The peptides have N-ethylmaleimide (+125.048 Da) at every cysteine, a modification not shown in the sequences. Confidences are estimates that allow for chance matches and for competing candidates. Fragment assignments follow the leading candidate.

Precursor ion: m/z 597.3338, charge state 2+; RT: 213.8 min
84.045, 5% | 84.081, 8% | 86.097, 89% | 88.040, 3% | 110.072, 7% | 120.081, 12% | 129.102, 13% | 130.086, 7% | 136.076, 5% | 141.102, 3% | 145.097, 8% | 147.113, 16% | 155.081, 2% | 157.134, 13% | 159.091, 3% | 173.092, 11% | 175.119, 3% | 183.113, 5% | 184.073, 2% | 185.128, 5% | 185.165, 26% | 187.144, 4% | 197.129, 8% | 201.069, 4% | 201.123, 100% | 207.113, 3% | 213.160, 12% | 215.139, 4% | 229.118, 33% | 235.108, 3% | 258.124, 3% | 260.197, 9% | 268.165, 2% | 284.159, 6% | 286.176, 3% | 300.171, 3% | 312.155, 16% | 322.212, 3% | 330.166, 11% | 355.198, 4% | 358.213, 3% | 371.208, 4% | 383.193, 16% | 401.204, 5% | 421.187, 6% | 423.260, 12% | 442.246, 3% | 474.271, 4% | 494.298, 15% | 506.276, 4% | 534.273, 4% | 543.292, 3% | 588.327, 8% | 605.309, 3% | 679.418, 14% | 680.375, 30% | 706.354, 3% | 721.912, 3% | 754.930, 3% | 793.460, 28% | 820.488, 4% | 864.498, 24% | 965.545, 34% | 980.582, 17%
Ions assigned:
  84.081 K-NH3 immonium
  86.097 L/I immonium
  88.040 a1+
  129.102 y1-H2O+
  130.086 y1-NH3+
  136.076 Y immonium
  145.097 TA-CO internal
  147.113 y1+
  155.081 TA-H2O internal
  157.134 AL-CO internal
  159.091 W immonium
  173.092 TA internal
  185.128 AL internal
  187.144 LT-CO internal
  197.129 LT-H2O internal
  201.123 a2+
  207.113 AY-CO internal
  215.139 LT internal
  229.118 b2+
  235.108 AY internal
  258.124 WA internal
  260.197 y2+
  268.165 LTA-H2O internal
  286.176 LTA internal
  300.171 LW internal
  312.155 b3-H2O+
  330.166 b3+
  371.208 ALW internal
  383.193 b4-H2O+
  401.204 b4+
  421.187 WAY internal
  423.260 y3+
  442.246 ALWA internal
  474.271 y8-H2O++
  494.298 y4+
  534.273 LWAY internal
  588.327 precursor-H2O++
  680.375 y5+
  793.460 y6+
  864.498 y7+
  965.545 y8+
Hits:
1) DLTALWAYIK | 99%
Formula: C58H88N12O15 | From protein: long-chain-fatty-acid--CoA ligase (Fatp1, E1JHE4) | Residues: 154-163 | Taxon: Drosophila melanogaster | Precursor neutral mass: 1192.653 Da | Order not fixed by the main ion series: D1-L2

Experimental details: Sample origin: Drosophila melanogaster. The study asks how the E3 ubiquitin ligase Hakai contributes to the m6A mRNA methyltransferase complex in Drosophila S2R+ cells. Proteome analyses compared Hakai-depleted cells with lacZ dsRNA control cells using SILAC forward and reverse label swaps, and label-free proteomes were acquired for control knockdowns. Digestion of the proteins employed trypsin. Acquisition: HCD on Q Exactive Plus.